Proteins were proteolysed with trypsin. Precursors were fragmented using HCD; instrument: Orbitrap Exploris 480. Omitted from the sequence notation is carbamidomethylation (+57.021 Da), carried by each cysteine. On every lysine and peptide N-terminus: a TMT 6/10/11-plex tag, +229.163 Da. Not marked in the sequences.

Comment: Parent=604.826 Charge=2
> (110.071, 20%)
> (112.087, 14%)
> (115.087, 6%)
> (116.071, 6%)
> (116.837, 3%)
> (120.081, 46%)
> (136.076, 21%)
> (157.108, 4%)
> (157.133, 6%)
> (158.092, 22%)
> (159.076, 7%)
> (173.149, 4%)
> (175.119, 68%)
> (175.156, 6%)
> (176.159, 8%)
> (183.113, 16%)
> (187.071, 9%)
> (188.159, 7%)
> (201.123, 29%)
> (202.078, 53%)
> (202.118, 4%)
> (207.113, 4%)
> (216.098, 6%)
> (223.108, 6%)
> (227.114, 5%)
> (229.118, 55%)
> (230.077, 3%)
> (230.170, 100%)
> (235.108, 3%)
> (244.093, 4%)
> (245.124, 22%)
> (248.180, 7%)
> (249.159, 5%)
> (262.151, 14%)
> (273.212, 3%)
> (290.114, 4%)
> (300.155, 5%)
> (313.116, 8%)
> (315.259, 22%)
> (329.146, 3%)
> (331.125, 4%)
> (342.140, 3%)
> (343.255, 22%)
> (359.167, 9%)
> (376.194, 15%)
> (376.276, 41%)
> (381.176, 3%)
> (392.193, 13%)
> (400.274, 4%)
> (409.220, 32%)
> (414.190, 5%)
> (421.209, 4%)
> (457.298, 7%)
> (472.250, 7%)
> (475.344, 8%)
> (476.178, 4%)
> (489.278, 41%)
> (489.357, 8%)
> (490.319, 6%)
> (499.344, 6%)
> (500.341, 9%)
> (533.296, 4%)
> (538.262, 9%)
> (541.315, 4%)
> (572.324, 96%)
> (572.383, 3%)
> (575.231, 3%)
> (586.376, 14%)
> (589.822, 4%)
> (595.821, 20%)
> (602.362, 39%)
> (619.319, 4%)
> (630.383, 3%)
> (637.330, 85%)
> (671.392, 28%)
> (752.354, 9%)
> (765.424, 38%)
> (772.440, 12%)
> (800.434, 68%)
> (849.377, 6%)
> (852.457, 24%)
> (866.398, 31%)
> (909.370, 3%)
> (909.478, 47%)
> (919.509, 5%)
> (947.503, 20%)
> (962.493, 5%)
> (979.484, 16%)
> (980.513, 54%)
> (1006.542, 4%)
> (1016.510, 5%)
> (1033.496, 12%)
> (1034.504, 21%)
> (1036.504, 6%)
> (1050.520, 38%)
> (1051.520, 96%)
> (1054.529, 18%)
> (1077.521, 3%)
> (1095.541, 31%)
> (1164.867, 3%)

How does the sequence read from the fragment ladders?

The precursor ion (m/z 604.826, charge 2+) has a neutral mass of 1207.637 Da.

y series | from C-terminus | start H2O + H+ (19.018):
y1 175.119: +156.101 = R
y2 262.151: +87.032 = S
y3 409.220: +147.069 = F
y4 538.262: +129.042 = E
y5 637.330: +99.068 = V
y6 752.354: +115.024 = D
y7 866.398: +114.044 = N
Remainder from the last y ion to MH+: 342.25 = L/I with the terminal +229.16

b ladder from the N-terminus, baseline proton = 1.007:
b1 343.255: +342.248 = L/I with the terminal +229.16
b2 457.298: +114.043 = N
b3 572.324: +115.026 = D
b4 671.392: +99.068 = V
b5 800.434: +129.042 = E
b6 947.503: +147.069 = F
Whole peptide (MH+, less water) minus the last b ion: 243.13 = a gap that could be R + S

So the match is INDVEFSR, and its mass works out to 1207.640 Da. The mass differences alone cannot distinguish L from I.

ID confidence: very strong, 99%
Peak labels:
- 112.087: Imm-R-NH3
- 120.081: Imm-F
- 157.108: y1-H2O
- 158.092: y1-NH3
- 175.119: y1
- 230.170: whole tag
- 245.124: y2-NH3
- 262.151: y2
- 315.259: a1
- 329.146: int. NDV
- 343.255: b1
- 392.193: y3-NH3
- 409.220: y3
- 457.298: b2
- 538.262: y4
- 572.324: b3
- 595.821: precursor-H2O^2+
- 619.319: y5-H2O
- 637.330: y5
- 671.392: b4
- 752.354: y6
- 772.440: a5
- 800.434: b5
- 849.377: y7-NH3
- 866.398: y7
- 919.509: a6
- 947.503: b6